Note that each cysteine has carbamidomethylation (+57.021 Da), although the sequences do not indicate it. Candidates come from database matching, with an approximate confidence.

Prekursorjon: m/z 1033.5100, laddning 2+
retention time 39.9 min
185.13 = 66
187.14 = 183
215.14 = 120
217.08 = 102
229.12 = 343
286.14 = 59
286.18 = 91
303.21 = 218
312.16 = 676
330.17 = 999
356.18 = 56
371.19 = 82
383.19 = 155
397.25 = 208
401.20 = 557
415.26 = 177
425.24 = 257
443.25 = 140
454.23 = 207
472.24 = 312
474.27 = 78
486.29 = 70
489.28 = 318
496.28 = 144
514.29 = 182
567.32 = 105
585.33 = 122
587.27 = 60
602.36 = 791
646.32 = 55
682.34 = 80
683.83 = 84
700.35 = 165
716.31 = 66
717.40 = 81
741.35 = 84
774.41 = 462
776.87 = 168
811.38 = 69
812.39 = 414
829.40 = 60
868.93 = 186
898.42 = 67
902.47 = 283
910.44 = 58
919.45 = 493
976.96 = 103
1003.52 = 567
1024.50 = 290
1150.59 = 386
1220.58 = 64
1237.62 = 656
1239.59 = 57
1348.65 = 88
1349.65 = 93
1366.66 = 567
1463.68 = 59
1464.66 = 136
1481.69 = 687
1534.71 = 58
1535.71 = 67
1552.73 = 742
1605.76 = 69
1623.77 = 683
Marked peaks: y2 +RK at 303.21; y4 +GE at 489.28; y5 +L at 602.36; y7 +GD at 774.41; y8 +Q at 902.47; y9 +T at 1003.52; y10 +F at 1150.59; y11 +S at 1237.62; y12 +E at 1366.66; y12 2+ at 683.83; y13 +D at 1481.69; y13 2+ at 741.35; y14 +A at 1552.73; y14 2+ at 776.87; y15 +A at 1623.77; y15 2+ at 812.39; y16 2+ +I at 868.93; y17 2+ +T at 919.45; y18 2+ +D at 976.96; b2 +ID at 229.12; b3 +T at 330.17; b4 +I at 443.25; b5 +A at 514.29; b6 +A at 585.33; b7 +D at 700.35; b8 +E at 829.40; b14 at 1464.66; y11-NH3 at 1220.58; y12-H2O at 1348.65; y13-H2O at 1463.68; y14-H2O at 1534.71; y14-NH3 at 1535.71; y15-H2O at 1605.76; y17-H2O 2+ at 910.44; b3-H2O at 312.16; b4-H2O at 425.24; b5-H2O at 496.28; b6-H2O at 567.32; b7-H2O at 682.34; b8-H2O at 811.38; b9-H2O at 898.42; a4 at 415.26; a5 at 486.29; precursor-H2O 2+ at 1024.50; int IA at 185.13; int TI-CO at 187.14; int TI at 215.14; int DT at 217.08; int GDL at 286.14; int TIA at 286.18; int IAAD at 371.19; int DTIA at 401.20; y12-H2O isotope at 1349.65
Putative peptide: IDTIAADESFTQGDLGERK
Chance of being right: 99%
Runners-up: nothing close
Mods: none | Mass error: +4.4 ppm | Bonds covered: 15 of 18 | Neutral mass: 2065.005 Da | Residues whose order the peaks leave open: G13-D14, G16-E17, R18-K19

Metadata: The sample was sourced from Homo sapiens. The digesting enzyme was trypsin. Fragmented by HCD.